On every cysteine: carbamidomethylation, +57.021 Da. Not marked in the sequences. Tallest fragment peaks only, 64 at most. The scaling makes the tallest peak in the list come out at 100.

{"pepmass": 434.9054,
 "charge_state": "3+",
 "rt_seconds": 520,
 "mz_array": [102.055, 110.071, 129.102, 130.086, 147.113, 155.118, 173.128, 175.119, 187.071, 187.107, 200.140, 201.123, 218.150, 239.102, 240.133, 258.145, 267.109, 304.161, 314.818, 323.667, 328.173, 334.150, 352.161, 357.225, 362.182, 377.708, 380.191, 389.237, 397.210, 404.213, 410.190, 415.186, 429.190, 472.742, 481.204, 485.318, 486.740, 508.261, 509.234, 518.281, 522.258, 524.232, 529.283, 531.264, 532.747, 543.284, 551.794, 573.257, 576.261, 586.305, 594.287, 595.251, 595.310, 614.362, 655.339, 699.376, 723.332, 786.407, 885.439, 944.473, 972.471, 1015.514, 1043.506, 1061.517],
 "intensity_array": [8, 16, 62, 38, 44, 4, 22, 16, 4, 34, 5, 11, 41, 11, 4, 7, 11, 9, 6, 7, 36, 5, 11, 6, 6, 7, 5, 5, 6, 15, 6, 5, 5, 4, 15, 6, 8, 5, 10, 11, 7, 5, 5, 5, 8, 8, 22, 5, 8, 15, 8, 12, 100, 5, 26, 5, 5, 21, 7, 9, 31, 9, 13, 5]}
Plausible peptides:
#1 LSIRKEGDGEAK, probability 99%
Modified residues: none | Formula: C54H95N17O20 | Calculated monoisotopic mass: 1301.6939 Da | Error: +0.3 ppm | Share of listed intensity explained: 53% | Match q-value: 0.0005 | Source protein: Succinyl-CoA:3-ketoacid coenzyme A transferase 1, mitochondrial (OXCT1, P55809) | Protein positions: 282-293 | Species: Homo sapiens | Observed mass: 1301.694 Da | Order not shown by the fragments: I3-E6, G7-D8, G9-E10
What each peak is:
mz,ion
102.055,imm E
129.102,y1-H2O
130.086,y1-NH3
147.113,y1
173.128,a2
187.071,internal EG
200.140,y2-H2O
201.123,b2
218.150,y2
240.133,internal KE-H2O
258.145,internal KE
357.225,internal SIR
397.210,y11+++
404.213,y4
485.318,internal SIRK
486.740,y9-NH3++
543.284,b10++
551.794,y10++
576.261,y6
586.305,y11-H2O++
595.310,y11++
972.471,y9-NH3

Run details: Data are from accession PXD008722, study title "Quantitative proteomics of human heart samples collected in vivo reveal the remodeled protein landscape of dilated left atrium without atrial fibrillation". The sample derives from Homo sapiens. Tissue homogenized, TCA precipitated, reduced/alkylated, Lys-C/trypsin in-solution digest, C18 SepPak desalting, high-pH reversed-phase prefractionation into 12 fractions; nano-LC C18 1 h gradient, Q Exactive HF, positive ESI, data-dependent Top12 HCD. Digestion enzyme: trypsin. Fragmentation was done with HCD.